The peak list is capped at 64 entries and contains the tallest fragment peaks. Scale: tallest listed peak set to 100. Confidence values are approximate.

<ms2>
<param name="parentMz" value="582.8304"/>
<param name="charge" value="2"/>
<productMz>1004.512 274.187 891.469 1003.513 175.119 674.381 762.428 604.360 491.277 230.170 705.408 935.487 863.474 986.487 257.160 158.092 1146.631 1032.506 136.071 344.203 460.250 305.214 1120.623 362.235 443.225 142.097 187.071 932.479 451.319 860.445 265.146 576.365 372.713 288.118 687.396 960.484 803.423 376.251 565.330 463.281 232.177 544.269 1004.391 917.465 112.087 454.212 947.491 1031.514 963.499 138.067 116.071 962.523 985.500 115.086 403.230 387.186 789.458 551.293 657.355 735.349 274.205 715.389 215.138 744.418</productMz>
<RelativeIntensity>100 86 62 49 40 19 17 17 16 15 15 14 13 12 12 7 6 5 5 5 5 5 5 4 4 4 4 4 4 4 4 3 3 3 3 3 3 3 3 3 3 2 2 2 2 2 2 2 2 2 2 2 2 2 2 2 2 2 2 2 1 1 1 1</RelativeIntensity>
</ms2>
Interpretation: [TMTpro]-GEITGEVR
Chance of being right: 50%
Also possible: [TMTpro]-GELTGEVR (50%)
These differ only by I and L, which have the same mass.
Assigned peaks, assuming the first:
m/z 112.087: Imm-R-NH3
m/z 158.092: y1-NH3
m/z 175.119: y1
m/z 187.071: int. GE
m/z 215.138: int. IT
m/z 257.160: y2-NH3
m/z 274.187: y2
m/z 288.118: int. TGE
m/z 305.214: whole tag
m/z 362.235: b1
m/z 387.186: int. TGEV
m/z 403.230: y3
m/z 443.225: y4-NH3
m/z 460.250: y4
m/z 463.281: a2
m/z 491.277: b2
m/z 544.269: y5-NH3
m/z 576.365: a3
m/z 604.360: b3
m/z 657.355: y6-NH3
m/z 674.381: y6
m/z 687.396: b4-H2O
m/z 705.408: b4
m/z 744.418: b5-H2O
m/z 762.428: b5
m/z 803.423: y7
m/z 863.474: a6
m/z 891.469: b6

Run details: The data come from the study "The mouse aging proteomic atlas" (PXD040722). Sample source (organism): Mus musculus. Sample conditions: strain: C57BL/6J; genotype: wild type; mixed in run: ages 6, 15, 24 and 30 months. Protease for the digest: trypsin. Spectra from Orbitrap Fusion Lumos.